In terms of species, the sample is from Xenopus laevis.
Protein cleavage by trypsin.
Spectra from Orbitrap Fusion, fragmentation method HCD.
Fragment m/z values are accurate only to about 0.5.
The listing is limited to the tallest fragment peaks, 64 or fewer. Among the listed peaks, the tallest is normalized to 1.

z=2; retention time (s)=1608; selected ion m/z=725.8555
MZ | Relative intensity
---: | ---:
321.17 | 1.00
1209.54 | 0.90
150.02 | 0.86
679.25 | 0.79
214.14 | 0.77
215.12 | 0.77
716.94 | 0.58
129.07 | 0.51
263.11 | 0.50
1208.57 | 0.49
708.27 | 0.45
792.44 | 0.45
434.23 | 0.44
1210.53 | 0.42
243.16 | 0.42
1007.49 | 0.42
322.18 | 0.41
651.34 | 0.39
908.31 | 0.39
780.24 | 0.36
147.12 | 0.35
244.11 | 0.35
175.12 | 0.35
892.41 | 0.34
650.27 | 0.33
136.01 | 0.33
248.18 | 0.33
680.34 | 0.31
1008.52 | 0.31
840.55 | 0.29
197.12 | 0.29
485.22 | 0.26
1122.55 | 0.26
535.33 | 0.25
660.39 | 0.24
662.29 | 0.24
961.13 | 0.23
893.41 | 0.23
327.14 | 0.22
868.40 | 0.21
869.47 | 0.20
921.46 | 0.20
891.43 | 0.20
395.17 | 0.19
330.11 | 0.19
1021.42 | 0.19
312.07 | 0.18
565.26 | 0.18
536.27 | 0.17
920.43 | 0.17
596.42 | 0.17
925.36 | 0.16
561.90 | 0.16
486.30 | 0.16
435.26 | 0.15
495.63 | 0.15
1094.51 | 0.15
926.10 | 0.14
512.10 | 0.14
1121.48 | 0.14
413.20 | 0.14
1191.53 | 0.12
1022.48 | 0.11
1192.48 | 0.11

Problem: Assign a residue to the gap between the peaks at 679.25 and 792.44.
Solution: Between the peaks lies a gap of 113.19, matching leucine or isoleucine (L/I), for which the residue mass is 113.08.

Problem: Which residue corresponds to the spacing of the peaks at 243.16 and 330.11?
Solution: With a residue mass of 87.03, serine (S) matches the gap of 86.95.

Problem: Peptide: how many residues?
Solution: 12 residues long.

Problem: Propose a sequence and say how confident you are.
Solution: LESNSQIGHYFR 0.99

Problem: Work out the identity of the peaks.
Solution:
136.01 imm Y
175.12 y1
243.16 b2
312.07 b3-18
330.11 b3
485.22 y3
565.26 b10^2
660.39 y11-18^2
662.29 y5-17
679.25 y5
680.34 y5 13C
716.94 parent-18^2
792.44 y6
920.43 y7
1007.49 y8
1008.52 y8 13C
1121.48 y9
1191.53 y10-17
1192.48 y10-17 13C
1208.57 y10

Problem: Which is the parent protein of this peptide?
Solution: DNA mismatch repair protein (msh2.L, A0A1L8G6D6), residues 512 to 523; it is shared, with other genes numbering 2.